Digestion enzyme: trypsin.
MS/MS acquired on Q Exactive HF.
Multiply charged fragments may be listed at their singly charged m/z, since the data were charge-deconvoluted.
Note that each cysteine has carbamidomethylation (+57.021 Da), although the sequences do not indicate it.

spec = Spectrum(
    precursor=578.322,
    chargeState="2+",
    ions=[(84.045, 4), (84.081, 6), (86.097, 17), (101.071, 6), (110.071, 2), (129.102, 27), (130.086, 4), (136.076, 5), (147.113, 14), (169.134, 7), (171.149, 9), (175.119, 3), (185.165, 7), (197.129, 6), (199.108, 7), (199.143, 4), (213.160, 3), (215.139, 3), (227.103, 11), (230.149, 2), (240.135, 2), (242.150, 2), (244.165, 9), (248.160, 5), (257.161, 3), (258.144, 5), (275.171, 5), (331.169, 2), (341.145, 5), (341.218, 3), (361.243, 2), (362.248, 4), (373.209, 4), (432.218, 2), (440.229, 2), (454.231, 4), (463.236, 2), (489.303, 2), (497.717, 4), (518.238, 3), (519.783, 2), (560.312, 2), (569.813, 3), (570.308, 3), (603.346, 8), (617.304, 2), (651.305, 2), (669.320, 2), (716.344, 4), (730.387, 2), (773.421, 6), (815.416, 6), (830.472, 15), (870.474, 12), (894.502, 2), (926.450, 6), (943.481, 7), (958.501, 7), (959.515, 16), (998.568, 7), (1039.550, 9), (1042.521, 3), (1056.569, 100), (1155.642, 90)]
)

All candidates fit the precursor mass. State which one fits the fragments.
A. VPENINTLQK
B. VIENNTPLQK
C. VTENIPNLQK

It's A: VPENINTLQK.

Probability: 0.99
Peak assignments:
y1 147.113
y2 275.171
y4 489.303
y5 603.346
y7 830.472
y8 959.515
y9 1056.569
b2 197.129
y1-H2O 129.102
y1-NH3 130.086
y2-H2O 257.161
y2-NH3 258.144
y9-NH3 1039.550
y9-H2O^2+ 519.783
a2 169.134
p-NH3^2+ 569.813
p 1155.642
internal PEN 341.145
internal PENI 454.231
internal PENINT 669.320
imm E-H2O 84.045
imm K-NH3 84.081
imm L/I 86.097
imm Q 101.071